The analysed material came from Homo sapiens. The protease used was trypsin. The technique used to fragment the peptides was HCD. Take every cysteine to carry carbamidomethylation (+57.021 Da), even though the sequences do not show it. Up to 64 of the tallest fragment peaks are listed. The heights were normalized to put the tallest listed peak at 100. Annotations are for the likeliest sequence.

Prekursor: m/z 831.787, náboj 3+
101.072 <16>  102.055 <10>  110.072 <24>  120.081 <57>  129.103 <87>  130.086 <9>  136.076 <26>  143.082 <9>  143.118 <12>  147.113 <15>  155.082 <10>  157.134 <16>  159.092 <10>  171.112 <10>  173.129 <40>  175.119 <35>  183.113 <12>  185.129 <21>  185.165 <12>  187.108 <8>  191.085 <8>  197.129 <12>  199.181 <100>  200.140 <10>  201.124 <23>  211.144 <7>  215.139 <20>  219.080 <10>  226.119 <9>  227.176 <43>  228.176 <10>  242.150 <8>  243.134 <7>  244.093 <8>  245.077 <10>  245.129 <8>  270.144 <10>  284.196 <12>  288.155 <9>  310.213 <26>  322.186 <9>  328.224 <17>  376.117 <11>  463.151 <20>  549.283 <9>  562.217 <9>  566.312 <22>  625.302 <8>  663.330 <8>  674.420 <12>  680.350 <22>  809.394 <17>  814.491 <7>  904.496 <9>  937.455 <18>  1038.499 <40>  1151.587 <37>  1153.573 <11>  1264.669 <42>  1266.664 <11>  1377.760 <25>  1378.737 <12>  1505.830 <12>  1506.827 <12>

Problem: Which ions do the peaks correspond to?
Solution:
mz,ion
199.181,a2
120.081,imm(F)
227.176,b2
1264.669,y10
173.129,int(TV-CO)
1038.499,y8
1151.587,y9
175.119,y1
310.213,b3-H2O
1377.760,y11
201.124,int(TV)
566.312,y4
680.350,y5
215.139,int(IT)
463.151,int(SMED)
937.455,y7
809.394,y6
328.224,b3
101.072,imm(Q)
1506.827,y12 isotope
197.129,int(IT-H2O)
1505.830,y12
183.113,int(TV-H2O)
376.117,int(MED)
219.080,int(SM)
102.055,imm(E)
245.077,int(ED)
270.144,int(TVS-H2O)
288.155,int(TVS)
549.283,y4-NH3
322.186,y2
191.085,int(SM-CO)
245.129,int(PF)
244.093,int(EN)
663.330,y5-NH3
187.108,int(VS)

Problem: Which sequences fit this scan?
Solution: IITVSMEDVKILLTQENPFFR
Probability: 99%

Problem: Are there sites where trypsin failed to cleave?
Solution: 1, after K10.

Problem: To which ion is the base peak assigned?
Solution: m/z 199.181 = a2; the first 2 residues (II), charge 1+, minus CO.

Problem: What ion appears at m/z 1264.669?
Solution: m/z 1264.669 = y10; the last 10 residues (LLTQENPFFR), charge 1+.